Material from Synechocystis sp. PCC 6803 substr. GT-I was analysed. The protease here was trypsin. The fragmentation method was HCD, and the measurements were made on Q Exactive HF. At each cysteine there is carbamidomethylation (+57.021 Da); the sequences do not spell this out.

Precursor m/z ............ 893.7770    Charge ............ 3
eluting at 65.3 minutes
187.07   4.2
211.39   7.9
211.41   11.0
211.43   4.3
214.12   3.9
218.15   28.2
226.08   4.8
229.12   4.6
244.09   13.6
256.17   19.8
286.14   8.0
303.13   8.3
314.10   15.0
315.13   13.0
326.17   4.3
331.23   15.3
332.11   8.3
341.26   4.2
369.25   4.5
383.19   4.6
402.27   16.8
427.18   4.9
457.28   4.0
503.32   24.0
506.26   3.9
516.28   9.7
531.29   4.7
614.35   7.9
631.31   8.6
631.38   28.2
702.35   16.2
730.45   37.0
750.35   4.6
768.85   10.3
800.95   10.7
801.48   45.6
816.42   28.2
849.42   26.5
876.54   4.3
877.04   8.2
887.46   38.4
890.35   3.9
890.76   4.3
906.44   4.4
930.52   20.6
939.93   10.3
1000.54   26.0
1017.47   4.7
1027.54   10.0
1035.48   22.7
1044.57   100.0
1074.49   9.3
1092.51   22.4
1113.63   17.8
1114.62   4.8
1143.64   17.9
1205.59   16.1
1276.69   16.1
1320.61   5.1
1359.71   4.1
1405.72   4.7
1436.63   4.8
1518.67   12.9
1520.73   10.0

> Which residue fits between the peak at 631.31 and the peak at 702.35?
Difference 71.04, in line with alanine (A) (residue mass 71.04).

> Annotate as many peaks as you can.
1044.57 y10 | 801.48 y8 | 730.45 y7 | 218.15 y2 | 631.38 y6 | 849.42 b8 | 503.32 y5 | 1035.48 b10 | 1092.51 b11 | 930.52 y9 | 256.17 b3 | 1143.64 y11 | 402.27 y4 | 702.35 b7 | 1205.59 b12 | 331.23 y3 | 314.10 int. DDT-H2O | 244.09 int. NE | 315.13 int. NEA | 1518.67 b15-H2O | 1027.54 y10-NH3 | 516.28 b5 | 1074.49 b11-H2O | 631.31 b6 | 332.11 int. DDT | 286.14 int. GLD | 614.35 y6-NH3 | 1320.61 b13 | 226.08 int. NE-H2O | 1017.47 b10-H2O | 229.12 int. LD | 369.25 b4 | 906.44 b9 | 187.07 int. DA | 341.26 a4 | 1359.71 y13 | 214.12 int. VN

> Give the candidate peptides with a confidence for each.
VGVIM(+15.99)DAFGEGLDDTVNEAVQTAIAK - very high

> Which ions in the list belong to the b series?
b3, b4, b5, b6, b7, b8, b9, b10, b11, b12 and b13.

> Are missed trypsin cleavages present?
No missed sites.